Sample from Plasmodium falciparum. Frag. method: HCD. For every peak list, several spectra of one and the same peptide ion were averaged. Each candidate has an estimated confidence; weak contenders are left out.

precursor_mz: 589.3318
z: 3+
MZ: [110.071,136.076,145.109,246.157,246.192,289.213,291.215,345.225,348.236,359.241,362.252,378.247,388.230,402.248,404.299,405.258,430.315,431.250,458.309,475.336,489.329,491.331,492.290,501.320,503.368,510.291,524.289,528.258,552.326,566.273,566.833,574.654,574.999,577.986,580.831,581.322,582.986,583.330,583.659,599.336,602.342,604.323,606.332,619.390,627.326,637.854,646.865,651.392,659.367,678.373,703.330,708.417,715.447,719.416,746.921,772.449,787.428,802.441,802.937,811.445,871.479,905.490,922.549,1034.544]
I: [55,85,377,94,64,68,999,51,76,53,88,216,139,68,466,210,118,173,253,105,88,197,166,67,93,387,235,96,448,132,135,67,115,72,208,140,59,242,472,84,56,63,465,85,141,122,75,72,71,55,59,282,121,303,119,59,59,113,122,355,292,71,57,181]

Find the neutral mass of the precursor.
The calculation (m/z − 1.00728) × 3 returns 1764.974 Da.

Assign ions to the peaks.
y1 +K[iTRAQ4plex] (291.215), y2 +S (378.247), y3 +N (492.290), y4 +N (606.332), y5 +I (719.416), y6 +W (905.490), y8^2 +DK[iTRAQ4plex] (646.865), y10^2 +SI (746.921), b5^2 (431.250), b6^2 +W (524.289), b7^2 +I (580.831), b8^2 +N (637.854), a1 (246.157), parent-18^3 (583.330), parent-17^3 (583.659), internal IDK[iTRAQ4plex] (501.320), internal WINN (528.258), tag ion (145.109)

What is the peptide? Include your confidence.
  [iTRAQ4plex]-ESIDK[iTRAQ4plex]WINNSK[iTRAQ4plex] 0.99

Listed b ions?
b5, b6, b7 and b8.

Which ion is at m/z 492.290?
m/z 492.290 corresponds to y3, i.e. the last 3 residues (NSK), charge 1+.